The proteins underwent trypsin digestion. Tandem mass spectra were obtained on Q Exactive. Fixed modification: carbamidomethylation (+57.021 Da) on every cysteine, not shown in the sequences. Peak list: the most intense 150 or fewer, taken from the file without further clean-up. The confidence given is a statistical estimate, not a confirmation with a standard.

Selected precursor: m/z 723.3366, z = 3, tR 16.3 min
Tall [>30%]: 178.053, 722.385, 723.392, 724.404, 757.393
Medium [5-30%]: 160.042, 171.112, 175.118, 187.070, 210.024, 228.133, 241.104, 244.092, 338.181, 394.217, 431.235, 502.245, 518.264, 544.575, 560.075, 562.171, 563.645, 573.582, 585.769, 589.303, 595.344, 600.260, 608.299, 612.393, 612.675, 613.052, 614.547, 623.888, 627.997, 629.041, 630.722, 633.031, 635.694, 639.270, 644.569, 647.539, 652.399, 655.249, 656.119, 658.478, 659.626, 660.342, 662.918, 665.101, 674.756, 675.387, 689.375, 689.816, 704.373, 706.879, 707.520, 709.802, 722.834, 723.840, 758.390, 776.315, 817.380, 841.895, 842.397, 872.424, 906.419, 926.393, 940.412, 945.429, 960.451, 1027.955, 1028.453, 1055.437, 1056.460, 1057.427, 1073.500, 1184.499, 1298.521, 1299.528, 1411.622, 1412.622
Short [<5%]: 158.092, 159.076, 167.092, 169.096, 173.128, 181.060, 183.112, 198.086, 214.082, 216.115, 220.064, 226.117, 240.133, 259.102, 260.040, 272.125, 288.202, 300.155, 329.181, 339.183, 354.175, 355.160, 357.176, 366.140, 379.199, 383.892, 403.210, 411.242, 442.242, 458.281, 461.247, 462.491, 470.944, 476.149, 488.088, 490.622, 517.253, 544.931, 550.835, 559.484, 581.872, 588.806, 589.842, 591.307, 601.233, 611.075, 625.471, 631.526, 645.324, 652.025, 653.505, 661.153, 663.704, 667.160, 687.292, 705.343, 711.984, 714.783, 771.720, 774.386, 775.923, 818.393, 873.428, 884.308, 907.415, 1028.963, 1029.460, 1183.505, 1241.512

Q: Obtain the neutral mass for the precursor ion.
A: It is 2166.988 Da, since (m/z − 1.00728) × 3 gives that value.

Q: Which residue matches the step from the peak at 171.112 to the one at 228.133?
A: The spacing of 57.021 matches glycine (G), whose residue mass is 57.021.

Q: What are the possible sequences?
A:
#1 IGGEEGGRPQEADDPAAGSQAR: 0.99

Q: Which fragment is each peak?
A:
y1-17 158.092
b2 171.112
y1 175.118
b3 228.133
int(PAA) 240.133
int(GGE) 244.092
a4 329.181
int(PQE) 355.160
b4 357.176
y8^2 379.199
y4 461.247
y5 518.264
y6 589.303
b7 600.260
y7 660.342
y8 757.393
y8 13C 758.390
y17^2 841.895
y17^2 13C 842.397
y9 872.424
y9 13C 873.428
y18^2 906.419
y21^2 1027.955
y21^2 13C 1028.453
y21^2 13C2 1028.963
y21^2 13C3 1029.460
y14 1412.622

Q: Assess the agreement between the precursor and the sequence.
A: Calculated m/z 723.3369 implies an error of -0.5 ppm.

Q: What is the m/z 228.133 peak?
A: m/z 228.133: b3, the first 3 residues (IGG), charge 1+.

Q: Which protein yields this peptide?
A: Sphingomyelin phosphodiesterase 3 (Smpd3, Q9JJY3), residues 245 to 266.

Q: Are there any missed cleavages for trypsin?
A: No, none.